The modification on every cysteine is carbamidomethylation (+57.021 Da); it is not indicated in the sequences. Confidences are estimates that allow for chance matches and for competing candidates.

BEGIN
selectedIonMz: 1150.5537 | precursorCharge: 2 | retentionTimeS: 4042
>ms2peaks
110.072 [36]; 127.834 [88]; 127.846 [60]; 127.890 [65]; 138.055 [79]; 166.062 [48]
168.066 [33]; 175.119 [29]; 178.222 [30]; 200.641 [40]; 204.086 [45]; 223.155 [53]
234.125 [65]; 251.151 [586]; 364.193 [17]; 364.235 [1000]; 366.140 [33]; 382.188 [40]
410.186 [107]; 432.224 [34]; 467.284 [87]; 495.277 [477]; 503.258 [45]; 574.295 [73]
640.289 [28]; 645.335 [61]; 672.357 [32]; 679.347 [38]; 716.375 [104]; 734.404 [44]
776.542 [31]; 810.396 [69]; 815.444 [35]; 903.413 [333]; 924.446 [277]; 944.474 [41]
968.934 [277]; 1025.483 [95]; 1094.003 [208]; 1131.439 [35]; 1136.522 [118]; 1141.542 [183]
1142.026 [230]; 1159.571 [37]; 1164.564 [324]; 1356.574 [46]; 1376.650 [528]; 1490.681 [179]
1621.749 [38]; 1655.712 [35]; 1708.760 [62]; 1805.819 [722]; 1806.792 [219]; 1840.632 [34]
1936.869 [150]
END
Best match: IHIMPSMNPDGYEVAAAAQER
Certainty: good, 90%
Other possibilities: nothing close
Chemical formula: C98H154N28O32S2
Calculated monoisotopic mass: 2299.0725 Da
Precursor mass error: +8.8 ppm
Peak annotations: 110.072 = immonium H, 175.119 = y1+, 223.155 = a2+, 251.151 = b2+, 364.235 = b3+, 432.224 = y3+, 467.284 = a4+, 495.277 = b4+, 503.258 = y4+, 574.295 = y5+, 640.289 = y12++, 645.335 = y6+, 679.347 = b6+, 716.375 = y7+, 810.396 = b7+, 815.444 = y8+, 903.413 = y17++, 924.446 = b8+, 944.474 = y9+, 968.934 = y18++, 1025.483 = y19++, 1094.003 = y20++, 1136.522 = b10+, 1141.542 = precursor-H2O++, 1142.026 = precursor-NH3++, 1164.564 = y11+, 1376.650 = y13+, 1490.681 = y14+, 1621.749 = y15+, 1708.760 = y16+, 1805.819 = y17+, 1936.869 = y18+

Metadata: Protease used: trypsin. Fragment spectra were generated by HCD and measured on Orbitrap Fusion Lumos.